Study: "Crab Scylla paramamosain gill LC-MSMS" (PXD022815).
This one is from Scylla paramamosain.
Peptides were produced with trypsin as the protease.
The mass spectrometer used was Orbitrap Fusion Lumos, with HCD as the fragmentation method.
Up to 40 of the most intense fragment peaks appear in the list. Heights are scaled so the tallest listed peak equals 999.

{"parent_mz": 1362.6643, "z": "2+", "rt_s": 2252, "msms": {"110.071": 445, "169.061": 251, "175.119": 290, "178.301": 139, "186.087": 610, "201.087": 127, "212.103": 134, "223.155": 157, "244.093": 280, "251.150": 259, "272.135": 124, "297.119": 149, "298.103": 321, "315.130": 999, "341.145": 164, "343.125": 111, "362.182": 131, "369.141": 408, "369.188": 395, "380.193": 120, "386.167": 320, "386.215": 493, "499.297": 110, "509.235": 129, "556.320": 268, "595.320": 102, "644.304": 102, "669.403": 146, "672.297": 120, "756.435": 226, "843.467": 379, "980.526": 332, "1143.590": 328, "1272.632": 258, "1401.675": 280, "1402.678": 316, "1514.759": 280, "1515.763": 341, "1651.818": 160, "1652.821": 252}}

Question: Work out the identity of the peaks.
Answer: 175.119 [y1], 386.215 [y3], 499.297 [y4], 556.320 [y5], 669.403 [y6], 756.435 [y7], 843.467 [y8], 980.526 [y9], 1143.590 [y10], 1272.632 [y11], 1401.675 [y12], 1514.759 [y13], 1651.818 [y14], 186.087 [b2], 315.130 [b3], 386.167 [b4], 272.135 [y2-NH3], 369.188 [y3-NH3], 169.061 [b2-NH3], 297.119 [b3-H2O], 298.103 [b3-NH3], 369.141 [b4-NH3], 201.087 [internal EA], 212.103 [internal PN], 223.155 [internal LH-CO], 244.093 [internal NE], 251.150 [internal LH], 362.182 [internal ELH-H2O], 380.193 [internal ELH], 509.235 [internal HLEE], 110.071 [Imm-H], 1402.678 [y12 iso1], 1515.763 [y13 iso1], 1652.821 [y14 iso1]

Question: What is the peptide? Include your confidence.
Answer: ANEALTSGSELHLEEYHSSLGLPNR [very high, 99%]